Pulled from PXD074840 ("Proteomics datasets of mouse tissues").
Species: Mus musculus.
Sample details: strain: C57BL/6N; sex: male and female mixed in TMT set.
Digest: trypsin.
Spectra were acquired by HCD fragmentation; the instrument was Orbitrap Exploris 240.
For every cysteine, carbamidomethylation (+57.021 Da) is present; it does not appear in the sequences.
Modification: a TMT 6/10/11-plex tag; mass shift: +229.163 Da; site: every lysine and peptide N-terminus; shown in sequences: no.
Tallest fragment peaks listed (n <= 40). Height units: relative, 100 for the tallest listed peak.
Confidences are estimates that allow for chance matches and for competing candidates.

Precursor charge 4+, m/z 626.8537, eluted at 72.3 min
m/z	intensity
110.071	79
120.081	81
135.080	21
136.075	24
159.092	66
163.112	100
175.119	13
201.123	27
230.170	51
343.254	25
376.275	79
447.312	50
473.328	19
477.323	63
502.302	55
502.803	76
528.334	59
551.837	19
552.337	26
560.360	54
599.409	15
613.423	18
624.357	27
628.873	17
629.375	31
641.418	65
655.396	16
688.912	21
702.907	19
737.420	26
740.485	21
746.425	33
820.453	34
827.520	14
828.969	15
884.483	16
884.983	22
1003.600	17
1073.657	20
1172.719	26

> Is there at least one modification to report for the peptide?
Modified: yes (oxidation on M16).

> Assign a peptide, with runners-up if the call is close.
LQGLVSFVVHSQDQIM(ox)TK
Confidence in the match: almost certain

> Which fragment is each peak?
* 376.28 = y1
* 477.32 = y2
* 624.36 = y3
* 343.25 = b1
* 528.33 = b3
* 641.42 = b4
* 740.49 = b5
* 827.52 = b6
* 1073.66 = b8
* 1172.72 = b9
* 655.40 = b10^2
* 820.45 = b13^2
* 884.48 = b14^2
* 560.36 = y3-CH4SO
* 613.42 = a4
* 110.07 = Imm-H
* 120.08 = Imm-F
* 230.17 = whole tag
* 884.98 = b14^2+i

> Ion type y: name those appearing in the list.
y1, y2 and y3.

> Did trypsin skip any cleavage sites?
Missed sites: 0.

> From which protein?
Glycine N-acyltransferase (Glyat, Q91XE0), residues 239 to 256.

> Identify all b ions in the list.
b1, b3, b4, b5, b6, b8, b9, b10, b13 and b14.